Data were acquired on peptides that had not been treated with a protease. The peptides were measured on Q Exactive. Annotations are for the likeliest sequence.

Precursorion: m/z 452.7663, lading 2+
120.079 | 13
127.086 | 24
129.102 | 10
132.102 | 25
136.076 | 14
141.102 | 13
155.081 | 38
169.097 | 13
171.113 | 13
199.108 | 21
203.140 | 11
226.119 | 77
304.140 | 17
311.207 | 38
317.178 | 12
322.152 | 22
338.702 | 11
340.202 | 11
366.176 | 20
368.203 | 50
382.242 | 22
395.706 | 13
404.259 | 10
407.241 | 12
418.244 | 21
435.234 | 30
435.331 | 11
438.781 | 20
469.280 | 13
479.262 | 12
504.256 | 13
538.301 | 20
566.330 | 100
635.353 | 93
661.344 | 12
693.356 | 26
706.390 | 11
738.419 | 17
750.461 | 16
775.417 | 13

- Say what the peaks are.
  y1 at 132.102, y3 at 382.242, y4 at 469.280, y5 at 566.330, y7 at 750.461, b2 at 155.081, b3 at 226.119, b5-H2O at 418.244, a2 at 127.086, int(PSH-H2O) at 304.140, int(PSH) at 322.152, int(IPSH) at 435.234

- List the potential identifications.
  GPAIPSHLL
P(correct): 0.99
Other possibilities: nothing close

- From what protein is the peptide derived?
  Genetic suppressor element 1 (GSE1, Q14687), residues 169 to 177.

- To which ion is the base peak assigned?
  The signal at m/z 566.330 corresponds to y5, namely the last 5 residues (PSHLL), charge 1+.

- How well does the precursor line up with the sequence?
  Using the theoretical m/z of 452.7662, one obtains an error of +0.3 ppm.

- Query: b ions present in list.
  b2 and b3.